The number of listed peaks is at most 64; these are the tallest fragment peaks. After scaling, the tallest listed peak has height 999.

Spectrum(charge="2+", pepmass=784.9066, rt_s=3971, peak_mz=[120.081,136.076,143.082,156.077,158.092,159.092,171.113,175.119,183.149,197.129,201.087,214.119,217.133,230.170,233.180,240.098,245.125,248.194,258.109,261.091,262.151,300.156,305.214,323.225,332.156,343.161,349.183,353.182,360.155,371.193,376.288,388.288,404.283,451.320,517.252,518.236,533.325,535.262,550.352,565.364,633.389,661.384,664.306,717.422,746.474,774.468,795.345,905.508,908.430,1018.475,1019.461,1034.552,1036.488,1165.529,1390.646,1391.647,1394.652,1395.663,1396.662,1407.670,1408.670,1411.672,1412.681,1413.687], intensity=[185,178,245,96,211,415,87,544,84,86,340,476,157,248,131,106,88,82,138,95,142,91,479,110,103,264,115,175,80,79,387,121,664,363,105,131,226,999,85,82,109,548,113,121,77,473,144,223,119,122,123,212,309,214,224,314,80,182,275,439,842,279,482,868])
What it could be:
  (tmtpro)-VEQLMEWSSR [99%]
Chemical formula: C62[13C]7H110N16[15N]2O21S
Explained intensity: 51%
Bond coverage: 9 of 9
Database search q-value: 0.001
Neutral mass: 1567.799 Da
Order taken from the database: none
Marked peaks: 158.092 [y1-NH3], 159.092 [Imm-W], 175.119 [y1], 240.098 [int(EQ-H2O)], 245.125 [y2-NH3], 258.109 [int(EQ)], 261.091 [int(ME)], 262.151 [y2], 305.214 [tag ion], 332.156 [y3-NH3], 349.183 [y3], 353.182 [int(EQL-H2O)], 371.193 [int(EQL)], 376.288 [a1], 404.283 [b1], 517.252 [y4-H2O], 518.236 [y4-NH3], 533.325 [b2], 535.262 [y4], 633.389 [a3], 661.384 [b3], 664.306 [y5], 746.474 [a4], 774.468 [b4], 795.345 [y6], 905.508 [b5], 908.430 [y7], 1018.475 [y8-H2O], 1019.461 [y8-NH3], 1034.552 [b6], 1036.488 [y8], 1165.529 [y9]

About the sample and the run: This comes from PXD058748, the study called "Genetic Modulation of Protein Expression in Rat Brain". The sample was prepared from Rattus norvegicus. Conditions of this sample: material: whole brain. The digesting enzyme was trypsin. Setup: Orbitrap Fusion, HCD.